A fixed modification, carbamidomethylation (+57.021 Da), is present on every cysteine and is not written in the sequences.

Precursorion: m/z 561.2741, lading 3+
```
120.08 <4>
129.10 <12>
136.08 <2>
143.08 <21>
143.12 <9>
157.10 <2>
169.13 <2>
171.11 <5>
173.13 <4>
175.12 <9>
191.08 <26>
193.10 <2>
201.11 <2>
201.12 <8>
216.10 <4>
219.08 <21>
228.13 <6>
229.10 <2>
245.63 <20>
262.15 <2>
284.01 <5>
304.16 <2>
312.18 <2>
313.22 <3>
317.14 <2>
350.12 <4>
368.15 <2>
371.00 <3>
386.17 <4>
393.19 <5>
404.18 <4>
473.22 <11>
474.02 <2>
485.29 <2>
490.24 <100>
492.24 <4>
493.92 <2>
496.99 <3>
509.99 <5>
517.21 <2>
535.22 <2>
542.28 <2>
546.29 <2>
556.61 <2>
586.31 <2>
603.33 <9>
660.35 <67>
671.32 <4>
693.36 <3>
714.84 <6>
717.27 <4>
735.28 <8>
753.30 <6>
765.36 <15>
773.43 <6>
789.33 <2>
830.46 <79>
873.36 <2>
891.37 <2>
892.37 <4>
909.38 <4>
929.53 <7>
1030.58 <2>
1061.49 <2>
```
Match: SMMSTNTVGLGLPMSR (secure)
Modifications: none
Theoretical neutral mass: 1680.7997 Da
Matched intensity: 79%
Bond coverage: 12 of 15
Taxon: Homo sapiens
Precursor neutral mass: 1680.800 Da
Assigned peaks: 129.10 [int VG-CO], 143.12 [int GL-CO], 157.10 [int VG], 171.11 [int GL], 173.13 [int TV-CO], 175.12 [y1], 191.08 [a2], 201.11 [int PM-CO], 201.12 [int TV], 216.10 [int TN], 219.08 [b2], 228.13 [int GLG], 229.10 [int PM], 245.63 [y4++], 262.15 [y2], 317.14 [int TNT], 350.12 [b3], 393.19 [y3], 404.18 [int STNT], 473.22 [y4-NH3], 490.24 [y4], 586.31 [y5-NH3], 603.33 [y5], 660.35 [y6], 735.28 [b7-H2O], 753.30 [b7], 773.43 [y7], 830.46 [y8], 891.37 [b9-H2O], 909.38 [b9], 929.53 [y9], 1030.58 [y10]

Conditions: Species of origin: Homo sapiens. The method of fragmentation was HCD.